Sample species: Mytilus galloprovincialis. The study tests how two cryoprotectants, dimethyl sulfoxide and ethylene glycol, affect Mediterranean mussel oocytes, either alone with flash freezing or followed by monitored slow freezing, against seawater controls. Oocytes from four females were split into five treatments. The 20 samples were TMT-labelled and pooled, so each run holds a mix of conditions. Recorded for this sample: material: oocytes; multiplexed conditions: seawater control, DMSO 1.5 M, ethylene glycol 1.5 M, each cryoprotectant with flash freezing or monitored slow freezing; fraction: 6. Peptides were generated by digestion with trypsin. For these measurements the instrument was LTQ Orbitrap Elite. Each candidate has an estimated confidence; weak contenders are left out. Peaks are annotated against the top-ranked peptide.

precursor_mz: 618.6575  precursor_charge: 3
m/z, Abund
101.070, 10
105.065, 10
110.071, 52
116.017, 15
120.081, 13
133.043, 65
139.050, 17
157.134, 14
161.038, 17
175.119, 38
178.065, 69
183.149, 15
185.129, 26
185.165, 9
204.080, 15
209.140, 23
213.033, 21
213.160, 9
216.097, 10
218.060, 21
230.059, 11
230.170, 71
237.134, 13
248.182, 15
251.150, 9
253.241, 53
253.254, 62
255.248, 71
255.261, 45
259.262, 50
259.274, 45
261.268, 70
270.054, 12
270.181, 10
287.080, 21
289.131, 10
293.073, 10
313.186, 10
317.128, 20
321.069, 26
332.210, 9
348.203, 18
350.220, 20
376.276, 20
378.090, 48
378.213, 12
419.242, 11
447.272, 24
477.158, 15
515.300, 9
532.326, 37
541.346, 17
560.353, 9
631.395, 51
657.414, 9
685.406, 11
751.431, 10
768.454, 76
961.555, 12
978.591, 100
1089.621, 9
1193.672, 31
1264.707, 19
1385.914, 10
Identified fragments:
175.119 y1 +R
419.242 y3 +MI
532.326 y4 +I
631.395 y5 +V
768.454 y6 +H
978.591 y8 +PL
1193.672 y10 +SQ
1264.707 y11 +A
321.069 b2 +C(cam)C(cam)
378.090 b3 +G
477.158 b4 +V
515.300 y4-NH3
751.431 y6-NH3
961.555 y8-NH3
1089.621 y9-NH3
133.043 a1
293.073 a2
270.181 internal GVL
317.128 internal C(cam)GV
348.203 internal PLH
350.220 internal LHV
447.272 internal PLHV
560.353 internal PLHVI
101.070 Imm-Q
110.071 Imm-H
Best match: C(cam)C(cam)GVLASQPLHVIMIR 99%
Modified residues: carbamidomethylation on C1 and carbamidomethylation on C2; Chemical formula: C79H136N24O21S3; Calculated monoisotopic mass: 1852.9474 Da; Mass error: +1.8 ppm; Bond coverage: 11 of 15; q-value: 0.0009; Protein: Mitochondrial carrier (MGAL_10B090747, A0A8B6CZS1); Residues whose order the peaks leave open: S7-Q8, P9-L10, M14-I15